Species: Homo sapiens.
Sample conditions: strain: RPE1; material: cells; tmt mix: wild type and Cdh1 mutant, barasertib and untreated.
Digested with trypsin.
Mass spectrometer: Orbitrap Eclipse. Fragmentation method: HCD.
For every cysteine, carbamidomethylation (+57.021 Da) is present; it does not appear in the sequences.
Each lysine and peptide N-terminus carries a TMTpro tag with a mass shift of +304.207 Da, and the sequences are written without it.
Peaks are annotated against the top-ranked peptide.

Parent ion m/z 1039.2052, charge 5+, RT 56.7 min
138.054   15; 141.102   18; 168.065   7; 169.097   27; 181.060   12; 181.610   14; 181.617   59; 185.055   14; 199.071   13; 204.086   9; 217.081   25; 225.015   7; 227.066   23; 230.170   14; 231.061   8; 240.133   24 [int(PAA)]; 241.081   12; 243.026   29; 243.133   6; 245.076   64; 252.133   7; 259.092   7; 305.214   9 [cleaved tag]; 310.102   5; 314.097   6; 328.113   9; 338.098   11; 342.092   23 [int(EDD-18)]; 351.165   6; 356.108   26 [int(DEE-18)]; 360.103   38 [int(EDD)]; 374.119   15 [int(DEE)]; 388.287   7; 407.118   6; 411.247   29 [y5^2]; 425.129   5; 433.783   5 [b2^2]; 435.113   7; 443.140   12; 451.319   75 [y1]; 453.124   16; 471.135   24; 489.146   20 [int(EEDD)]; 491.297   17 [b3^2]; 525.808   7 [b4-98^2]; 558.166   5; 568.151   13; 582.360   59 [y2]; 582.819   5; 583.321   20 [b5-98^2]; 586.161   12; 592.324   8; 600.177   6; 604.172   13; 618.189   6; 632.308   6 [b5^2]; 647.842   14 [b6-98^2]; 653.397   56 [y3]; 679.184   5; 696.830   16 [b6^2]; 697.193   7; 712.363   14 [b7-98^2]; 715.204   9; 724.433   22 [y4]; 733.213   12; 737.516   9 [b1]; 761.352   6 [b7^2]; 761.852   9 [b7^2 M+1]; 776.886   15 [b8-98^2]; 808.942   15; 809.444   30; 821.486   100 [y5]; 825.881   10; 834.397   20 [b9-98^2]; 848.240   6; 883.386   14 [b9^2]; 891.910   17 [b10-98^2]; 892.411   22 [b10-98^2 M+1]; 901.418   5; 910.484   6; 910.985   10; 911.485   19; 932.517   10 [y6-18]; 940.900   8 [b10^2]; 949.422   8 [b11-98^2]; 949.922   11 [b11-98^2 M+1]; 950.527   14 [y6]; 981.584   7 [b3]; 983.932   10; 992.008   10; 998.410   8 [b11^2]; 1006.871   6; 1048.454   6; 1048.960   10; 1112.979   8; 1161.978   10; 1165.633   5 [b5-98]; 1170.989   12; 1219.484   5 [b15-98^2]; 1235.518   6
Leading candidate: KEDS[Phospho]DEEEDDDS[Phospho]EEDEEDDEDEDEDEDEIEPAAMK 0.99
Modifications: phosphorylation on S4 and phosphorylation on S12; Error: -0.0 ppm; Share of listed intensity explained: 50%; Bonds covered: 15 of 34; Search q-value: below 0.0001; Taxon: Homo sapiens; Neutral mass: 5190.990 Da